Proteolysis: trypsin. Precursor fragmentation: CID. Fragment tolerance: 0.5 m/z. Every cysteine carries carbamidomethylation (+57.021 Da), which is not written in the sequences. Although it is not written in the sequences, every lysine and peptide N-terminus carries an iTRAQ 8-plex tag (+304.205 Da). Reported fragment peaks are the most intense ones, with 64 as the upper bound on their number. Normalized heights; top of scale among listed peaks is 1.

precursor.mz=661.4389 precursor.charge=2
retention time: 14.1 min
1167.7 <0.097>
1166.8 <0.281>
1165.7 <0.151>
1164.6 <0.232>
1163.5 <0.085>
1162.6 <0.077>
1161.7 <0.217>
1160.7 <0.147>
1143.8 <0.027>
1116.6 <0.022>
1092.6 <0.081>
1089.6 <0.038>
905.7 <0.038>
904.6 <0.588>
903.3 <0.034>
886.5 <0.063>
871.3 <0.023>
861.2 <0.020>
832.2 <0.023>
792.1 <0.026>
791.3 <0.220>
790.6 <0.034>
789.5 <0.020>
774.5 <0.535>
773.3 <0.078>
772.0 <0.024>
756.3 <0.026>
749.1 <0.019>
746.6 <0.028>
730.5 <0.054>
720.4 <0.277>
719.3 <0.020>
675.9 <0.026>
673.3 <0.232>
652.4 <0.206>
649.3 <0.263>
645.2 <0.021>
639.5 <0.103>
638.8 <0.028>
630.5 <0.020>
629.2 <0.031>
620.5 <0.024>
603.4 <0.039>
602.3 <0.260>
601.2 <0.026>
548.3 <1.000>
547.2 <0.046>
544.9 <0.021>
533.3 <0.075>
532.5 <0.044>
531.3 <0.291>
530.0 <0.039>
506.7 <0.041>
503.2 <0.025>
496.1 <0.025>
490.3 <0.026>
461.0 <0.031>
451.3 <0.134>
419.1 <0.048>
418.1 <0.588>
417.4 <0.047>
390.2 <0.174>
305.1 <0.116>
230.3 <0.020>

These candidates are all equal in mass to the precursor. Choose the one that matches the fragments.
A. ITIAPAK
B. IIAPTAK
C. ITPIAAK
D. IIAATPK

D, which is IIAATPK. Matches among the b and y ions: 4 for A, 8 for B, 4 for C and 12 for D.

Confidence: 99%
Peak labels: a1 390.2, b1 418.1, b1 isotope 419.1, y1 451.3, b2 531.3, b2 isotope 532.5, y2 548.3, b3 602.3, b3 isotope 603.4, y3 649.3, precursor-H2O++ 652.4, b4 673.3, y4 720.4, b5 774.5, y5 791.3, y5 isotope 792.1, y6-H2O 886.5, y6 904.6, y6 isotope 905.7